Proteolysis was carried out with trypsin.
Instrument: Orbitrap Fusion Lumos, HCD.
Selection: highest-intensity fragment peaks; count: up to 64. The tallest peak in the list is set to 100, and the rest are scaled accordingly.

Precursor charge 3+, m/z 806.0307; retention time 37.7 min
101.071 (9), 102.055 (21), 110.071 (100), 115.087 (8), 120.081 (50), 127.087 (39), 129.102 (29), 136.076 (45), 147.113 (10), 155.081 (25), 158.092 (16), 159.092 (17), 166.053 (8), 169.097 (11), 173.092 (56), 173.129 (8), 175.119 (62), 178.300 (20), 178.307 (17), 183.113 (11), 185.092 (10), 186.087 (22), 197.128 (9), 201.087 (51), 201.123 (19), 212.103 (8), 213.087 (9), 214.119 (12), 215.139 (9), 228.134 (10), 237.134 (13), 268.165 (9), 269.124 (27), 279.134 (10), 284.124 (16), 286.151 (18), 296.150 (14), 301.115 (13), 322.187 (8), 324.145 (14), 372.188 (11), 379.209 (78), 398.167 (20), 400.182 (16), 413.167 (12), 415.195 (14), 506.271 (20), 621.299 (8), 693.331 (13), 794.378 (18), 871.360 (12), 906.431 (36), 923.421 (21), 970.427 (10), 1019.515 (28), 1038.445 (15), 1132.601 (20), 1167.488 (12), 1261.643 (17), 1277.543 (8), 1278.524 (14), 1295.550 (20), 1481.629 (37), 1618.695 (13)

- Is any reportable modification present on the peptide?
  No, there is none to report.

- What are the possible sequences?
  AEVNADVVHWQEDETAQDGFR
Estimated confidence: very strong, 99%

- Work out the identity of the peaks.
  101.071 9 imm. Q
102.055 21 imm. E
110.071 100 imm. H
115.087 8 n/a
120.081 50 imm. F
127.087 39 n/a
129.102 29 n/a
136.076 45 n/a
147.113 10 n/a
155.081 25 n/a
158.092 16 y1-17
159.092 17 imm. W
166.053 8 n/a
169.097 11 n/a
173.092 56 a2
173.129 8 n/a
175.119 62 y1
178.300 20 n/a
178.307 17 n/a
183.113 11 n/a
185.092 10 n/a
186.087 22 internal NA
197.128 9 n/a
201.087 51 b2
201.123 19 n/a
212.103 8 n/a
213.087 9 n/a
214.119 12 internal VN
215.139 9 n/a
228.134 10 n/a
237.134 13 internal VH
268.165 9 n/a
269.124 27 n/a
279.134 10 n/a
284.124 16 n/a
286.151 18 n/a
296.150 14 internal HW-28
301.115 13 internal NAD
322.187 8 y2
324.145 14 internal HW
372.188 11 n/a
379.209 78 y3
398.167 20 n/a
400.182 16 internal VNAD
413.167 12 n/a
415.195 14 n/a
506.271 20 n/a
621.299 8 n/a
693.331 13 y6
794.378 18 y7
871.360 12 n/a
906.431 36 n/a
923.421 21 y8
970.427 10 n/a
1019.515 28 n/a
1038.445 15 y9
1132.601 20 n/a
1167.488 12 y10
1261.643 17 n/a
1277.543 8 y11-18
1278.524 14 y11-17
1295.550 20 y11
1481.629 37 y12
1618.695 13 y13